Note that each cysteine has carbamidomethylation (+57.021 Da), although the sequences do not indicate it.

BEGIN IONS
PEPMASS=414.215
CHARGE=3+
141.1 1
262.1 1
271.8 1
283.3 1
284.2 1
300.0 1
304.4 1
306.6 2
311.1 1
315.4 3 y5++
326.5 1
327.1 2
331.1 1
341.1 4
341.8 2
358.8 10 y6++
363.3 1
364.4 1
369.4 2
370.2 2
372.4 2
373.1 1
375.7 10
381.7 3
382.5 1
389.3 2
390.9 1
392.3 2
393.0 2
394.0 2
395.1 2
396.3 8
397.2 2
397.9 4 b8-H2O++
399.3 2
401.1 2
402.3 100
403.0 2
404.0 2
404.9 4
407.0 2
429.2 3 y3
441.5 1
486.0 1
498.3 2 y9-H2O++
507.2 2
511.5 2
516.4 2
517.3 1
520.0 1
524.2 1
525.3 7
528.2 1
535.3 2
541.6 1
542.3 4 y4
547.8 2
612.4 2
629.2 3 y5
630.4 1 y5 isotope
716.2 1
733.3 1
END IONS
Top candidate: KVPSLSSLS[+79.9663]SR
Match confidence: likely, 75%
Lower-ranked matches: KVPSLSSLSS[+79.9663]R [long shot, 20%]
The site of the modification is ambiguous.
Precursor neutral mass: 1239.623 Da

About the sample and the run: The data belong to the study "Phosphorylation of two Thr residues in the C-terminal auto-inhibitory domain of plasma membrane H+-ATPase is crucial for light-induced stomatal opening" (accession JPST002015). Sample origin: Arabidopsis thaliana. Sample conditions: material: guard cell protoplasts; extract: phosphopeptides (HAMMOC enrichment). Enzymatic digestion was performed using trypsin. MS instrument: LTQ Orbitrap. Fragment m/z values are accurate only to about 0.5.